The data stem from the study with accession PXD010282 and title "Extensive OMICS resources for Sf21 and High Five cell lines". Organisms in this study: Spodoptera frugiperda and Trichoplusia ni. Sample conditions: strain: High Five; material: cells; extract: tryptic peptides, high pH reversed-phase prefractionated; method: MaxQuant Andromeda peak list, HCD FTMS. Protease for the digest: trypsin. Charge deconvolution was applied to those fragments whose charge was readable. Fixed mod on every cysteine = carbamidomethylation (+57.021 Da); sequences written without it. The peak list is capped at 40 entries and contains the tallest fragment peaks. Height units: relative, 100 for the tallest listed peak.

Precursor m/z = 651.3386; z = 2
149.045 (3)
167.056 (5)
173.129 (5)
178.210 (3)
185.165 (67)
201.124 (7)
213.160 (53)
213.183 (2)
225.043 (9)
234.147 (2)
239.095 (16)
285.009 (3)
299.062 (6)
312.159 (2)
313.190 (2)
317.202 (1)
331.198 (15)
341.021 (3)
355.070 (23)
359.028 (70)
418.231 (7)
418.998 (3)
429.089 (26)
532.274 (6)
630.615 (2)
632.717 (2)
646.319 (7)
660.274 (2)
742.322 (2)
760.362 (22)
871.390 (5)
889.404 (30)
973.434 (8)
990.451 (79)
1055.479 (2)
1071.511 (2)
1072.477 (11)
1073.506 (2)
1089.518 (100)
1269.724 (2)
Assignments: 234.147 y2, 331.198 y3, 418.231 y4, 532.274 y5, 646.319 y6, 760.362 y7, 889.404 y8, 990.451 y9, 1089.518 y10, 213.160 b2, 313.190 y3-H2O, 871.390 y8-H2O, 973.434 y9-NH3, 1071.511 y10-H2O, 185.165 a2, 173.129 int(VT-CO), 201.124 int(VT)
Candidate sequences:
- VIVTENNNSPSK (high)
Modifications: none; Molecular formula: C54H92N16O21; Bonds covered: 9 of 11; Protein's organism: Trichoplusia ni; Observed mass: 1300.663 Da; Order not shown by the fragments: V1-I2, S11-K12